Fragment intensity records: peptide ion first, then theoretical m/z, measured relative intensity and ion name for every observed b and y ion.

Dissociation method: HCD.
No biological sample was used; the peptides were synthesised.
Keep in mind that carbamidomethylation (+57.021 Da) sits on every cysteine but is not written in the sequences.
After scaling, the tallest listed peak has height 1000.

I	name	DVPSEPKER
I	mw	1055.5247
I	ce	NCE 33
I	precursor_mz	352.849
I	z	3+
529.309   1000 = y4, 745.384   780 = y6, 175.119   730 = y1, 265.158   240 = y4++, 658.352   220 = y5, 432.257   200 = y3, 421.722   160 = y7++, 304.162   110 = y2, 215.103   90 = b2, 373.196   90 = y6++

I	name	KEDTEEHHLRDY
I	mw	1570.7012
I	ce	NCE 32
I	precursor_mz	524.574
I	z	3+
722.310   1000 = y11++, 657.789   579 = y10++, 703.352   513 = y5, 352.180   447 = y5++, 566.293   447 = y4, 182.081   355 = y1, 600.276   342 = y9++, 420.709   316 = y6++, 453.209   158 = y3, 485.230   132 = y7++
869.364   132 = b7, 732.305   105 = b6, 840.411   105 = y6, 297.108   66 = y2, 373.172   53 = b3, 435.185   53 = b7++, 503.715   53 = b8++, 603.262   53 = b5, 549.752   39 = y8++, 969.454   39 = y7
258.145   26 = b2

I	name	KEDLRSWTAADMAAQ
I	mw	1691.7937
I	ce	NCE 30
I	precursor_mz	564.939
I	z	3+
147.076   1000 = y1, 637.312   690 = b11++, 738.351   400 = b13++, 218.114   340 = y2, 702.832   330 = b12++, 773.870   240 = b14++, 579.799   110 = b10++, 1273.617   60 = b11, 544.280   50 = b9++, 718.335   40 = y13++
289.151   20 = y3, 373.172   20 = b3, 508.762   20 = b8++, 1087.553   20 = b9, 1158.590   20 = b10, 258.145   10 = b2, 915.468   10 = b7

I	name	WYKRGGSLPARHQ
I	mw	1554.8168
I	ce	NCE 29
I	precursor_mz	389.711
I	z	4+
304.667   1000 = y5++, 608.326   580 = y5, 147.076   320 = y1, 457.253   260 = y12+++, 511.274   190 = y4, 346.187   110 = b5++, 402.899   110 = y11+++, 440.236   80 = y3, 284.135   70 = y2, 470.590   60 = b12+++
374.698   40 = b6++, 424.904   40 = b11+++, 636.852   40 = b11++, 360.200   30 = y10+++, 361.209   30 = y6++, 474.756   30 = b8++, 418.214   20 = b7++, 603.844   20 = y11++, 461.746   10 = y9++

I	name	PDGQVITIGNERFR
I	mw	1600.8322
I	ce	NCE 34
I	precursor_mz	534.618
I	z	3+
695.383   1000 = y12++, 752.897   1000 = y13++, 553.309   610 = y9++, 602.844   540 = y10++, 496.767   270 = y8++, 213.087   260 = b2, 398.167   160 = b4, 270.108   120 = b3, 666.873   120 = y11++, 175.119   90 = y1
446.243   60 = y7++, 478.288   60 = y3, 778.395   50 = y6, 992.527   50 = y8, 322.187   40 = y2, 389.701   40 = y6++, 1105.611   30 = y9, 239.648   20 = y3++, 891.480   20 = y7, 610.320   10 = b6

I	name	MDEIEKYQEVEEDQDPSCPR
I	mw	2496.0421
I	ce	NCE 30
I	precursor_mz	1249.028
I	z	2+
616.287   1000 = y5, 376.117   280 = b3, 909.402   140 = b7, 1232.485   140 = y10, 859.373   130 = y7, 272.172   100 = y2, 489.201   100 = b4, 1103.442   90 = y9, 1331.553   90 = y11, 1588.654   90 = y13
618.244   80 = b5, 940.410   80 = y15++, 974.400   80 = y8, 1460.596   70 = y12, 247.075   60 = b2, 1037.461   60 = b8, 731.314   50 = y6, 1751.718   50 = y14, 1004.931   40 = y16++, 1125.995   40 = y18++
1166.503   40 = b9, 1265.572   40 = b10, 746.339   30 = b6, 432.202   20 = y3, 1881.770   20 = b15, 1394.614   10 = b11

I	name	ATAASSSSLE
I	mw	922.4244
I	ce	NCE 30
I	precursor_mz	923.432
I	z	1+
315.166   1000 = b4, 609.273   658 = y6, 244.129   583 = b3, 402.198   570 = b5, 522.241   418 = y5, 261.145   329 = y2, 489.230   215 = b6, 173.092   190 = b2, 148.060   177 = y1

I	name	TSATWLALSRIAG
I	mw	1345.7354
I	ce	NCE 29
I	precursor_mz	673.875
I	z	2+
687.415   1000 = y7, 800.499   790 = y8, 986.578   420 = y9, 616.378   400 = y6, 503.294   330 = y5, 1087.626   290 = y10, 361.172   190 = b4, 544.298   180 = b10++, 189.087   150 = b2, 416.262   140 = y4
1158.663   100 = y11, 260.124   90 = b3, 547.251   70 = b5, 147.076   60 = y2, 660.335   60 = b6, 731.372   50 = b7, 1200.674   50 = b11, 260.160   30 = y3, 844.456   30 = b8, 493.793   20 = y9++
600.840   20 = b11++, 636.359   10 = b12++, 931.488   10 = b9

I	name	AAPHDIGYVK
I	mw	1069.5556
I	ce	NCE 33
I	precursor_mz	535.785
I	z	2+
464.748   1000 = y8++, 416.222   730 = y7++, 694.377   440 = y6, 147.113   380 = y1, 831.436   320 = y7, 928.489   190 = y8, 579.350   170 = y5, 246.181   140 = y2, 466.266   130 = y4, 825.389   100 = b8
143.081   80 = b2, 662.326   80 = b7, 500.267   70 = y9++, 492.220   40 = b5, 409.245   30 = y3, 605.304   30 = b6, 240.134   20 = b3, 377.193   20 = b4, 924.457   20 = b9

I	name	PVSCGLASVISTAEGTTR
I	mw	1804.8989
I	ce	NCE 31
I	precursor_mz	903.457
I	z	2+
1192.617   1000 = y12, 1121.580   950 = y11, 935.479   910 = y9, 822.395   720 = y8, 1034.548   400 = y10, 197.128   360 = b2, 284.160   340 = b3, 1362.722   310 = y14, 434.236   270 = y4, 614.297   260 = b6
1609.785   260 = y16, 685.334   230 = b7, 735.363   190 = y7, 634.315   160 = y6, 444.191   150 = b4, 1305.701   150 = y13, 501.213   130 = b5, 1522.753   130 = y15, 563.278   100 = y5, 772.366   90 = b8
984.518   70 = b10, 175.119   60 = y1, 871.434   60 = b9, 805.396   50 = y16++, 276.167   40 = y2, 377.214   30 = y3

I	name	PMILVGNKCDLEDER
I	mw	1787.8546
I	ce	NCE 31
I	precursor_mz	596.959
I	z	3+
229.101   1000 = b2, 304.162   890 = y2, 780.888   780 = y13++, 667.804   670 = y11++, 724.346   670 = y12++, 342.185   520 = b3, 618.270   500 = y10++, 846.408   410 = y14++, 936.373   370 = y7, 776.342   270 = y6
455.269   220 = b4, 661.315   220 = y5, 175.119   200 = y1, 1235.532   160 = y10, 548.231   130 = y4, 532.737   120 = y8++, 419.188   90 = y3, 554.337   80 = b5, 589.759   80 = y9++, 1064.468   60 = y8
1334.600   60 = y11, 564.781   40 = b10++, 468.690   30 = y7++, 743.357   30 = b13++, 1178.511   20 = y9, 1447.685   20 = y12

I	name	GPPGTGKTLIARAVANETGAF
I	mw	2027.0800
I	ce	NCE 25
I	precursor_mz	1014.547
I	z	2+
932.008   1000 = b20++, 867.979   370 = b18++, 817.455   300 = b17++, 896.489   230 = b19++, 937.510   230 = y19++, 986.037   140 = y20++, 1106.559   120 = y11, 1319.779   120 = b14, 595.320   110 = b7, 752.933   110 = b16++
922.536   100 = b10, 1433.775   100 = y14, 155.081   90 = b2, 709.315   90 = y7, 1874.013   80 = y19, 809.452   70 = b9, 1035.522   70 = y10, 1219.643   70 = y12, 410.203   60 = b5, 993.573   60 = b11
1390.817   60 = b15, 467.225   50 = b6, 638.278   50 = y6, 660.393   50 = b14++, 696.367   50 = b8, 1332.727   40 = y13, 252.134   30 = b3, 395.193   30 = y4, 695.912   30 = b15++, 1149.674   30 = b12
1618.891   30 = y16, 1776.960   30 = y18, 309.156   20 = b4, 524.235   20 = y5, 781.438   20 = y15++, 809.949   20 = y16++, 860.473   20 = y17++, 879.421   20 = y9, 1504.859   20 = b16, 237.123   10 = y2

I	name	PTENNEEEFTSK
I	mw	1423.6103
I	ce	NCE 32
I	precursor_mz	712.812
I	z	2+
234.145   1000 = y2, 1226.517   800 = y10, 1327.565   740 = y11, 199.108   680 = b2, 1097.475   580 = y9, 335.193   520 = y3, 482.261   480 = y4, 147.113   470 = y1, 740.346   400 = y6, 983.432   400 = y8
611.304   340 = y5, 869.389   310 = y7, 328.150   180 = b3, 442.193   160 = b4, 943.364   150 = b8, 556.236   120 = b5, 685.279   120 = b6, 814.321   120 = b7, 664.286   60 = y11++

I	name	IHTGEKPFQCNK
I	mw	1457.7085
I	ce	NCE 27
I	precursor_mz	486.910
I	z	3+
604.790   1000 = y10++, 251.150   440 = b2, 793.366   180 = y6, 397.187   170 = y6++, 554.266   140 = y9++, 673.320   90 = y11++, 352.198   50 = b3, 461.234   50 = y7++, 549.245   40 = y4, 696.313   40 = y5
147.113   30 = y1, 421.186   30 = y3, 538.262   30 = b5, 666.357   30 = b6, 261.156   20 = y2, 656.809   20 = b11++, 525.755   10 = y8++, 599.787   10 = b10++, 921.461   10 = y7